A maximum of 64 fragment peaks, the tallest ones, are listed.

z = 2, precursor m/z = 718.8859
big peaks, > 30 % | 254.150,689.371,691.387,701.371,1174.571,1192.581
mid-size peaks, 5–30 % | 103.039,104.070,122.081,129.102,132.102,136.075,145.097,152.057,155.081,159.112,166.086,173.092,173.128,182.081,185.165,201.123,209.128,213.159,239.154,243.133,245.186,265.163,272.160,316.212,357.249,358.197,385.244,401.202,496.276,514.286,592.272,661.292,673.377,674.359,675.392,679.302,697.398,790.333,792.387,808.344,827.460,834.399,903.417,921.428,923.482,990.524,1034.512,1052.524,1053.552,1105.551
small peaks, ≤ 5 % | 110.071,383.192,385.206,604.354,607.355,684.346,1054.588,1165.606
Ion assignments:
  132.10 y1
  136.08 Imm-Y
  145.10 a2
  155.08 b2-H2O
  173.09 b2
  245.19 y2
  254.15 b3-H2O
  272.16 b3
  357.25 a4
  385.24 b4
  496.28 b5-H2O
  514.29 b5
  674.36 y12-H2O++
  827.46 b8
  923.48 y8
  990.52 b9
  1034.51 y9-H2O
  1052.52 y9
  1105.55 b10
  1165.61 y10
  1174.57 b11-H2O
  1192.58 b11
Top hit: ATVIEGKQYDSIL (prob. 99%)
Modified residues: none; Chemical formula: C64H105N15O22; Mass error: +1.0 ppm; Intensity explained: 40%; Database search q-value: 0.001; Source protein: Calsyntenin-1 (CLSTN1, O94985); Taxon: Homo sapiens; Order taken from the database: A1-T2, G6-Q8

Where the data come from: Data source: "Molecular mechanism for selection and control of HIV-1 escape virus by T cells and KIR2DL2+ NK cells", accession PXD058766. The study's record names Homo sapiens and Human immunodeficiency virus 1. No protease digestion was performed before the peptides were measured. The experiment used Q Exactive HF as its mass spectrometer.